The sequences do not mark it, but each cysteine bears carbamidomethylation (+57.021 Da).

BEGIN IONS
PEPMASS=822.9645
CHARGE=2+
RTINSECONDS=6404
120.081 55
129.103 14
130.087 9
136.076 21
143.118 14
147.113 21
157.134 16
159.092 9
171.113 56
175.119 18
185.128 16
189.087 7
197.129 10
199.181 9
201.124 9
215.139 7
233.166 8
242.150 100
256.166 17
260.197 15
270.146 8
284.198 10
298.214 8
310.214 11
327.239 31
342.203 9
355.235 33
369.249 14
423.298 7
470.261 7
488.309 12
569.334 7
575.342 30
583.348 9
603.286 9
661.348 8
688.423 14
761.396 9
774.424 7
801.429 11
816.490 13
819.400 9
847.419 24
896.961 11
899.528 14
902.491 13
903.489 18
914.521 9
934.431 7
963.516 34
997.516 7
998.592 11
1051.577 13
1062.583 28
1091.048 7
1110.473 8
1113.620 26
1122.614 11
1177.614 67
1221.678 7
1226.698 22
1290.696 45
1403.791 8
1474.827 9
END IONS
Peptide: VAALLDVM[+15.9949]QISDIIK, near certain, 99%
Molecular formula: C73H129N17O23S | Precursor error: -1.4 ppm | Share of listed intensity explained: 64% | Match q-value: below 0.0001 | Protein match: Electron transfer flavoprotein subunit alpha/FixB family protein (F7D13_09245, A0ABX6EHE6) | Protein positions: 102-116 | Residues whose order the peaks leave open: V1-A2, D12-I13
Identified fragments: 242.150: b3 | 1177.614: y10 | 171.113: b2 | 1290.696: y11 | 963.516: y8 | 355.235: b4 | 327.239: a4 | 575.342: y5 | 1062.583: y9 | 1113.620: y10-CH4SO | 1226.698: y11-CH4SO | 147.113: y1 | 256.166: int. AAL | 157.134: int. AL-CO | 185.128: int. AL | 260.197: y2 | 369.249: int. AALL | 143.118: a2 | 688.423: y6 | 129.103: y1-H2O | 816.490: y7 | 488.309: y4 | 998.592: y9-CH4SO | 583.348: b6 | 342.203: int. LLD | 1474.827: y13 | 130.087: y1-NH3 | 201.124: int. IS | 298.214: int. ALL | 1403.791: y12

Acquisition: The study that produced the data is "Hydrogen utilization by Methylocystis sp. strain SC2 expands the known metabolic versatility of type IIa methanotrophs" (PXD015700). The specimen is from Methylocystis hydrogenophila. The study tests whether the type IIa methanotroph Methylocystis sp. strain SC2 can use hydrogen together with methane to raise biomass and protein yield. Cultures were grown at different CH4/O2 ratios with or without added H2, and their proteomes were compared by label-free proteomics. Sample details: strain: SC2; material: cells. The peptides come from proteins digested with trypsin. The measurements were made on Q Exactive.